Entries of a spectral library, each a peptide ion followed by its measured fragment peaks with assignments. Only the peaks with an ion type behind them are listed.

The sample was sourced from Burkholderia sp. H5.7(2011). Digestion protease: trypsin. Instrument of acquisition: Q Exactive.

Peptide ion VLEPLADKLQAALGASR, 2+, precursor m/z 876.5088
> 175.119, int 91 = y1
> 183.150, int 57 = int PL-CO
> 185.165, int 207 = a2
> 211.144, int 67 = int PL
> 213.160, int 250 = b2
> 243.136, int 17 = int LE
> 262.153, int 17 = y2
> 282.183, int 52 = int PLA
> 315.168, int 15 = int ADK
> 333.192, int 15 = y3
> 342.205, int 41 = b3
> 390.210, int 100 = y4
> 397.208, int 100 = int PLAD
> 503.291, int 62 = y5
> 525.305, int 64 = int PLADK
> 552.341, int 19 = b5
> 574.331, int 77 = y6
> 600.839, int 78 = y12²⁺
> 623.379, int 38 = b6
> 638.388, int 36 = int PLADKL
> 645.368, int 134 = y7
> 657.385, int 15 = y13²⁺
> 696.906, int 50 = y14-H2O²⁺
> 705.908, int 999 = y14²⁺
> 761.425, int 250 = y15-H2O²⁺
> 770.433, int 161 = y15²⁺
> 773.427, int 212 = y8
> 826.964, int 59 = y16²⁺
> 867.497, int 67 = precursor-H2O²⁺
> 886.512, int 245 = y9
> 979.583, int 19 = b9
> 1014.604, int 182 = y10
> 1129.634, int 229 = y11
> 1200.672, int 190 = y12
> 1313.754, int 64 = y13
> 1410.812, int 322 = y14
> 1539.833, int 64 = y15
Confidence: high

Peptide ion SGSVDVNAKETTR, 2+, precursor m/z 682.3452
> 232.092, int 461 = b3
> 285.156, int 141 = int VNA
> 313.153, int 161 = b4-H2O
> 377.215, int 109 = y3
> 428.177, int 119 = b5-H2O
> 446.186, int 143 = b5
> 506.255, int 183 = y4
> 517.268, int 147 = y9²⁺
> 545.256, int 125 = b6
> 566.797, int 198 = y10²⁺
> 610.312, int 210 = y11²⁺
> 634.351, int 184 = y5
> 673.339, int 183 = precursor-H2O²⁺
> 705.389, int 200 = y6
> 802.411, int 120 = y7-NH3
> 819.432, int 999 = y7
> 918.490, int 365 = y8
> 1033.523, int 870 = y9
Confidence: high

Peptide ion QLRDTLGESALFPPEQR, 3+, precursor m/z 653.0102
> 157.134, int 17 = int AL-CO
> 159.076, int 18 = int SA
> 175.118, int 129 = y1
> 185.128, int 31 = int AL
> 187.071, int 49 = int GE
> 233.164, int 18 = int LF-CO
> 242.148, int 20 = b2
> 261.158, int 25 = int LF
> 303.175, int 128 = y2
> 313.665, int 345 = y5²⁺
> 419.225, int 16 = int SALF
> 448.233, int 59 = b8-H2O²⁺
> 457.238, int 69 = b8²⁺
> 491.750, int 256 = b9-H2O²⁺
> 500.755, int 81 = b9²⁺
> 512.248, int 19 = y4-NH3
> 513.269, int 27 = b4
> 527.268, int 61 = b10-H2O²⁺
> 529.270, int 174 = y4
> 536.275, int 18 = b10²⁺
> 596.319, int 17 = b5-H2O
> 609.297, int 74 = y5-NH3
> 626.323, int 999 = y5
> 710.376, int 27 = b6-NH3
> 727.403, int 71 = b6
> 773.391, int 427 = y6
> 784.428, int 29 = b7
> 886.480, int 164 = y7
> 913.468, int 76 = b8
> 982.487, int 51 = b9-H2O
> 1000.494, int 57 = b9
> 1043.544, int 52 = a10
> 1044.531, int 50 = y9
> 1053.531, int 23 = b10-H2O
> 1071.539, int 262 = b10
> 1156.618, int 53 = a11
> 1184.622, int 118 = b11
> 1331.676, int 18 = b12
> 1332.687, int 23 = b12 iso1
Confidence: high

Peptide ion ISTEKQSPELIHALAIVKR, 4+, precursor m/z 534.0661
> 157.134, int 253 = int AL-CO
> 171.077, int 62 = int ST-H2O
> 173.128, int 654 = a2
> 175.119, int 528 = y1
> 185.129, int 96 = int AL
> 185.165, int 459 = int IV-CO
> 189.087, int 92 = int ST
> 201.123, int 527 = b2
> 209.104, int 75 = int HA
> 213.161, int 93 = int IV
> 227.103, int 71 = int PE
> 284.160, int 60 = b3-H2O
> 322.188, int 158 = int IHA
> 340.185, int 58 = int PEL
> 386.202, int 61 = int EKQ
> 402.282, int 101 = y3
> 453.273, int 60 = int PELI
> 453.954, int 172 = y12³⁺
> 454.293, int 898 = y8²⁺
> 510.840, int 155 = y9²⁺
> 515.367, int 279 = y4
> 567.381, int 155 = y10²⁺
> 568.356, int 103 = y15³⁺
> 586.404, int 499 = y5
> 631.902, int 71 = y11²⁺
> 645.046, int 338 = y17³⁺
> 674.057, int 999 = y18³⁺
> 680.428, int 597 = y12²⁺
> 699.490, int 709 = y6
> 717.879, int 94 = b13²⁺
> 723.945, int 599 = y13²⁺
> 770.526, int 792 = y7
> 778.968, int 79 = y14-H2O²⁺
> 779.465, int 379 = y14-NH3²⁺
> 787.974, int 185 = y14²⁺
> 788.475, int 232 = y14²⁺ iso1
> 852.013, int 253 = y15²⁺
> 907.590, int 658 = y8
> 1000.494, int 88 = b9
> 1020.669, int 81 = y9
> 1113.580, int 188 = b10
Confidence: high